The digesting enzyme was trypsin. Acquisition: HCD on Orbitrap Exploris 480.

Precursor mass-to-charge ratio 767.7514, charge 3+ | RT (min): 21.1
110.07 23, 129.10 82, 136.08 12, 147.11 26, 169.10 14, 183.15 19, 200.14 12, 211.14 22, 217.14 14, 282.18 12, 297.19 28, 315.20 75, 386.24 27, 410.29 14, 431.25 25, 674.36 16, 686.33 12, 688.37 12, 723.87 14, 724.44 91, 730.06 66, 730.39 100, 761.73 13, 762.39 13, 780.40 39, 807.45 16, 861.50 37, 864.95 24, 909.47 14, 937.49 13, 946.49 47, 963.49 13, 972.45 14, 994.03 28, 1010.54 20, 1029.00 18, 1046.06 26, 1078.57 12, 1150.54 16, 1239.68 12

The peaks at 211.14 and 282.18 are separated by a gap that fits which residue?
A gap of 71.04 fits alanine (A), residue mass 71.04.

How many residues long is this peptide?
22 amino acid residues.

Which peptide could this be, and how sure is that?
LPAKYDGFAVSYKHPAAVAPAK
Posterior probability: 0.99
Next best: n/a

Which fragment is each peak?
730.39: y21³⁺ iso1 | 724.44: y8 | 129.10: y1-H2O | 315.20: y3 | 730.06: y21³⁺ | 946.49: y18²⁺ | 780.40: b14-H2O²⁺ | 861.50: y9 | 297.19: y3-H2O | 994.03: b19²⁺ | 386.24: y4 | 1046.06: y20²⁺ | 147.11: y1 | 431.25: y9²⁺ | 864.95: y17²⁺ | 110.07: H immonium | 211.14: b2 | 1010.54: y19²⁺ | 183.15: a2 | 807.45: y16²⁺ | 169.10: int. PA | 963.49: b9 | 937.49: y18-H2O²⁺ | 1239.68: y12 | 688.37: b6 | 136.08: Y immonium | 200.14: y2-H2O | 282.18: b3